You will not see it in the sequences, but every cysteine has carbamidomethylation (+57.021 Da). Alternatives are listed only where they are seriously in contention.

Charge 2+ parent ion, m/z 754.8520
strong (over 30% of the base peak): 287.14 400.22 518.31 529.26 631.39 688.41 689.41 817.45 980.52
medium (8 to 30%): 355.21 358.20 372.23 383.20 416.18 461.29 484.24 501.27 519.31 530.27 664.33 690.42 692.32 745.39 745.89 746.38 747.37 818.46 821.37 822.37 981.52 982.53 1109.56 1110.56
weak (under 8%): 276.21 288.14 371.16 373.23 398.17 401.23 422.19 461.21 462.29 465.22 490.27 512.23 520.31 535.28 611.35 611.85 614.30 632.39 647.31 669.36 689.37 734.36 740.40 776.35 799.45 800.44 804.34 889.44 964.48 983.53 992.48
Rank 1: GNDIEYEGLGGQTR
Reliability: 0.99
Modifications: none
Chemical formula: C62H97N19O25
Explained intensity: 73%
Bonds covered: 10 of 13
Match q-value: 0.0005
Protein match: Membrane protein TMS1 (TMS1, Q12116)
Residues: 334-347
Protein's organism: Saccharomyces cerevisiae
Neutral mass: 1507.689 Da
Cleavage: one end was not made by the enzyme
Stretches of unproven order: G1-N2, G11-Q12, T13-R14
Fragment ions: 688.41 y(7)+ | 518.31 y(5)+ | 817.45 y(8)+ | 287.14 b(3)+ | 980.52 y(9)+ | 529.26 b(5)+ | 631.39 y(6)+ | 400.22 b(4)+ | 981.52 y(9)+ 13C | 372.23 a(4)+ | 519.31 y(5)+ 13C | 461.29 y(4)+ | 818.46 y(8)+ 13C | 1109.56 y(10)+ | 821.37 b(7)+ | 745.89 p-H2O++ | 501.27 a(5)+ or y(5)-NH3+ | 692.32 b(6)+ | 530.27 b(5)+ 13C | 664.33 a(6)+ | 822.37 b(7)+ 13C | 383.20 b(4)-NH3+ | 611.85 y(11)++ | 632.39 y(6)+ 13C | 799.45 y(8)-H2O+ | 276.21 y(2)+ | 512.23 b(5)-NH3+ | 669.36 y(12)++ | 804.34 b(7)-NH3+ | 401.23 b(4)+ 13C | 614.30 y(6)-NH3+ | 462.29 y(4)+ 13C | 689.37 y(7)+ 13C

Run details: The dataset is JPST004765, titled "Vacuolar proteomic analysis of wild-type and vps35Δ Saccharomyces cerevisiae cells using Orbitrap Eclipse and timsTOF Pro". This one is from Saccharomyces cerevisiae. The sample: strain: BY4741; material: isolated vacuoles; genotype: vps35 deletion; time: stationary phase. Protease used: trypsin. Expect fragment mass errors of up to 0.5 m/z.